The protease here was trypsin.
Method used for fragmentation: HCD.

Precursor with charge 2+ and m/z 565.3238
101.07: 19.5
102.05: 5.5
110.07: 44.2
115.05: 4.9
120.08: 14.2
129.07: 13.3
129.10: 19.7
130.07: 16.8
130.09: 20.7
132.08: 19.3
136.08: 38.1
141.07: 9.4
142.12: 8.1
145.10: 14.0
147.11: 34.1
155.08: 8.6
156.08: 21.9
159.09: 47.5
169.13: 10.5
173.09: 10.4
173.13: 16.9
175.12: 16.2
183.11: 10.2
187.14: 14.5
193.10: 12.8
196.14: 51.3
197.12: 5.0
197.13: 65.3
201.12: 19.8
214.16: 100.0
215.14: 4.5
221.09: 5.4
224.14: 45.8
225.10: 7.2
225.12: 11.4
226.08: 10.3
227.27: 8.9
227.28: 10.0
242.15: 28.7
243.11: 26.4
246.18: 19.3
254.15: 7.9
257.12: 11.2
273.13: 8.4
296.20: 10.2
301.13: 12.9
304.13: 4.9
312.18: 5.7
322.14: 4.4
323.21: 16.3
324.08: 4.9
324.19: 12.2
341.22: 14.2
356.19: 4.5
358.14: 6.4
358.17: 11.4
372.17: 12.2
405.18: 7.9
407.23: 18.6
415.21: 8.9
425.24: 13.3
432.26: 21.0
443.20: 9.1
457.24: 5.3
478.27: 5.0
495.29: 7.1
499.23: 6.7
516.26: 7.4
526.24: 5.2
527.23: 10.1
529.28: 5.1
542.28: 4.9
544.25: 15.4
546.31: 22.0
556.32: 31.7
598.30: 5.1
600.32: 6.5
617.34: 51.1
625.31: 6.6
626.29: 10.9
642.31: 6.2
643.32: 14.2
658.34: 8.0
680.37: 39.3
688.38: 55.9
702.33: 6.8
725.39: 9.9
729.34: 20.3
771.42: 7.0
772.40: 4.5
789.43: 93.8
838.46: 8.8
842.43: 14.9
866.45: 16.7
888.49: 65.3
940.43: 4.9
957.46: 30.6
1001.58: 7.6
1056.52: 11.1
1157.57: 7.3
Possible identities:
#1 QLVTAANWVK (prob. 99%)
Formula: C52H84N14O14
Theoretical neutral mass: 1128.6291 Da
Backbone bonds with an ion: 9 of 9
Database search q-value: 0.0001
Precursor neutral mass: 1128.633 Da
Residues the ladder does not order: none
Fragment ions: 214.16 a2, 789.43 y7, 888.49 y8, 688.38 y6, 617.34 y5, 159.09 imm W, 224.14 b2-H2O, 680.37 b7-H2O, 147.11 y1, 556.32 parent-H2O++, 242.15 b2, 546.31 y4, 432.26 y3, 130.09 y1-NH3, 201.12 int. VT, 129.10 y1-H2O, 101.07 a1, 246.18 y2, 173.13 int. VT-CO, 866.45 b8-H2O, 323.21 b3-H2O, 341.22 b3, 145.10 int. TA-CO, 425.24 b4-NH3, 301.13 int. NW, 324.19 b3-NH3, 372.17 int. ANW, 358.17 int. TAAN, 225.12 b2-NH3, 257.12 int. AAN, 173.09 int. TA, 183.11 int. VT-H2O, 443.20 int. AANW, 155.08 int. TA-H2O, 273.13 int. NW-CO, 1001.58 y9, 495.29 b5-H2O, 771.42 y7-H2O, 600.32 y5-NH3, 529.28 y4-NH3, 772.40 y7-NH3